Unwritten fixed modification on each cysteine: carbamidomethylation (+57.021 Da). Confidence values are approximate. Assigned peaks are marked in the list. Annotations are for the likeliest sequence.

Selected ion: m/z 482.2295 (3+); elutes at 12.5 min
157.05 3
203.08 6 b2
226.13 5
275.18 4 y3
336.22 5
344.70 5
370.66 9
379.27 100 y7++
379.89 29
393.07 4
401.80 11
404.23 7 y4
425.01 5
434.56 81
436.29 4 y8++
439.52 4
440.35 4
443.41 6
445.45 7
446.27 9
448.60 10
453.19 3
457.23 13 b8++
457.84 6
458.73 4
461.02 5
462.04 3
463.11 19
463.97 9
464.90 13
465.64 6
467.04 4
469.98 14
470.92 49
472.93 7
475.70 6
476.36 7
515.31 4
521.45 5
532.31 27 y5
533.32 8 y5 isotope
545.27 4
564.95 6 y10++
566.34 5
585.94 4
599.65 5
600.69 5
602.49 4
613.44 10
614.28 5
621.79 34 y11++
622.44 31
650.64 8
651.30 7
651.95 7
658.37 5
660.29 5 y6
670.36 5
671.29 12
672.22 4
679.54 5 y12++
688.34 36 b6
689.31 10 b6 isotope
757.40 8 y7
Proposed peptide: SDNKENPQQEGAK
Match confidence: secure
Not ruled out: nothing close
Modified residues: none; Formula: C57H93N19O25; Mass error: +5.3 ppm; Intensity explained: 36%; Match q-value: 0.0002; Order not shown by the fragments: K4-E5, G11-K13

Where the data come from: Mass spectrometer: Orbitrap Fusion ETD. Fragmentation method: CID. Fragment masses are of low resolution, good to about 0.5 m/z. Sample: chemically synthesised peptides.